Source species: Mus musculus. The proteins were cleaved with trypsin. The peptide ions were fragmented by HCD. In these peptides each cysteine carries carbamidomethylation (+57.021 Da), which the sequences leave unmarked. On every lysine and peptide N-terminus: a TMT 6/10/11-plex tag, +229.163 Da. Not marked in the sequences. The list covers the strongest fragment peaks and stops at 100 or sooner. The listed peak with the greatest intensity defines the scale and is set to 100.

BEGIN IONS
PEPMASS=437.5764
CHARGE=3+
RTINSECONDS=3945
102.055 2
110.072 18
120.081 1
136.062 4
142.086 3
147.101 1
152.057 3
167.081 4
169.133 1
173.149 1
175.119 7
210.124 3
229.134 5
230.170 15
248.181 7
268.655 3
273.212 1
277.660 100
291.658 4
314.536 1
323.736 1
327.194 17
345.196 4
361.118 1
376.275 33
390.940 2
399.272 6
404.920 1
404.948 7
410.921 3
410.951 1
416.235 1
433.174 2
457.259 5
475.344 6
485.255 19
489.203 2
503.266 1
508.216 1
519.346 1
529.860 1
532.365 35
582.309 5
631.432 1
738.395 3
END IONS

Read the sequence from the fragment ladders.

The uncharged mass of the precursor at m/z 437.5764 (3+) is 1309.707 Da.

y series, read from the C-terminus, beginning at water plus a proton (19.018):
y1 376.275: +357.257 = K(+229.16)
y2 475.344: +99.069 = V
y3 532.365: +57.021 = G
y4 631.432: +99.067 = V
Last y ion to whole peptide (MH+): 679.28 = a gap (residues unknown)

In the b series, reading runs from the N-terminus and begins at a proton (1.007):
b1 345.196: +344.189 = D with the terminal +229.16
b2 416.235: +71.039 = A

The complement of y 631.432 lies 264.05 from b 416.235: a gap (residues unknown)

These singly charged ions give only part of the sequence: DA[264.05 Da]VGVK.

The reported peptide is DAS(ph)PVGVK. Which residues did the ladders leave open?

- S(ph)P: calculated 264.051, observed 264.05
Calculated mass 1309.705 Da; observed 1309.707 Da.

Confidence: confident
Labelled peaks: 532.37 -> y3, 376.28 -> y1, 485.26 -> b3-H3PO4, 230.17 -> whole tag, 475.34 -> y2, 582.31 -> b4-H3PO4, 345.20 -> b1, 738.40 -> b6-H3PO4, 416.24 -> b2, 631.43 -> y4, 404.92 -> precursor-H3PO4+++